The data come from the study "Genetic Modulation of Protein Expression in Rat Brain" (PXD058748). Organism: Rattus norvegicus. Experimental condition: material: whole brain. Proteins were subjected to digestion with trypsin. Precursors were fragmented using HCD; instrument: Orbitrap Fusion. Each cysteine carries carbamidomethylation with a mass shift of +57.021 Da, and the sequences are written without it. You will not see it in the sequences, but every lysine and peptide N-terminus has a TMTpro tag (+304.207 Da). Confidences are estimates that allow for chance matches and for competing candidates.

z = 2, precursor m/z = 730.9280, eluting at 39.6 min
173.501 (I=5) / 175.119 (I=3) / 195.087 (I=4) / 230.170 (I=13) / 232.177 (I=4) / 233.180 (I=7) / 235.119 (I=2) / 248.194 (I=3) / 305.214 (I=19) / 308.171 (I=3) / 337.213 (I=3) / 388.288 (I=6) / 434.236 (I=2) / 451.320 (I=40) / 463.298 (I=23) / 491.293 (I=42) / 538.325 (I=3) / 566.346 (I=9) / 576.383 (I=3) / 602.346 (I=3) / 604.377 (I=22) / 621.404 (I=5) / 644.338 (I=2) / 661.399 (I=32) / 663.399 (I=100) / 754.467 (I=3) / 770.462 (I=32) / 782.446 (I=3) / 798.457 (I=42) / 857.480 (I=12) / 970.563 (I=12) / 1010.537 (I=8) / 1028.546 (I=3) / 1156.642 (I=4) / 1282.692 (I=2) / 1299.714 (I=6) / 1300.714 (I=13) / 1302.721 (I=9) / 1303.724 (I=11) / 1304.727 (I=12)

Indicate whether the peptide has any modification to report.
None to report.

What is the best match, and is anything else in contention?
WLGHPDK
Assignment confidence: confident, 99%

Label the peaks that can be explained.
451.320 [y1], 566.346 [y2], 663.399 [y3], 857.480 [y5], 970.563 [y6], 491.293 [b1], 604.377 [b2], 661.399 [b3], 798.457 [b4], 1010.537 [b6], 782.446 [y4-H2O], 463.298 [a1], 576.383 [a2], 770.462 [a4], 195.087 [int. GH], 235.119 [int. HP], 308.171 [int. LGH], 305.214 [intact tag]